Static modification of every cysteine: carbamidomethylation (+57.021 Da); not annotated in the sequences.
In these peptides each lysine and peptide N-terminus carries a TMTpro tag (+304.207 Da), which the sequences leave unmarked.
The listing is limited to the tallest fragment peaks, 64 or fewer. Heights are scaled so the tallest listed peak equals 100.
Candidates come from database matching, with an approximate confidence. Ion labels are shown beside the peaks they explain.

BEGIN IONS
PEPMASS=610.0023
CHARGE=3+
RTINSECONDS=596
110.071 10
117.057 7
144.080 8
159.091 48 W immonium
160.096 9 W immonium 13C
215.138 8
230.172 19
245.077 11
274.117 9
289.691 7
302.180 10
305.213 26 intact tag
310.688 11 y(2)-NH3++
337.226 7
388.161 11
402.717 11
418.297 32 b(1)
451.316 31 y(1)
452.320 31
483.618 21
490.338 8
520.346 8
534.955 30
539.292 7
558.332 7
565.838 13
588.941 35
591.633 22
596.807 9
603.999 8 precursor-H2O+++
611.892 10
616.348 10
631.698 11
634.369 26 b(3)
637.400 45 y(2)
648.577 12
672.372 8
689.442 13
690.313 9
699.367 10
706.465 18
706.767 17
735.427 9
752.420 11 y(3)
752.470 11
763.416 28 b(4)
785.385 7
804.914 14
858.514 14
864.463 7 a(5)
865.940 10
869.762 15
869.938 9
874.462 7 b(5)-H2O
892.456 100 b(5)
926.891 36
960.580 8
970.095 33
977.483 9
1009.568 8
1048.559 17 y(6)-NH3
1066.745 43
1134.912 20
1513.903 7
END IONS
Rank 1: LTDEELADWK (99%)
Molecular formula: C70[13C]14H132N14[15N]4O26 | Mass error: -3.3 ppm | Bond coverage: 7 of 9 | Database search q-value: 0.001 | Source protein: Signal transducer and activator of transcription 3 (STAT3, P40763) | Protein positions: 235-244 | Protein's organism: Homo sapiens | Measured neutral mass: 1826.985 Da | Specificity: one end was not made by the enzyme | Residues the ladder does not order: T2-D3, L6-A7

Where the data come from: Species: Homo sapiens. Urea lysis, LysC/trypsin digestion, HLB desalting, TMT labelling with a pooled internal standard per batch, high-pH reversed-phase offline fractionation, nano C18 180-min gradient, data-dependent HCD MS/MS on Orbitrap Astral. Conditions of this sample: run type: fraction series; material: spinal cord tissue; extract: high-pH reversed-phase peptide fraction; fraction: 62. The enzyme used for digestion was trypsin. The mass spectrometer used was Orbitrap Astral, with HCD as the fragmentation method.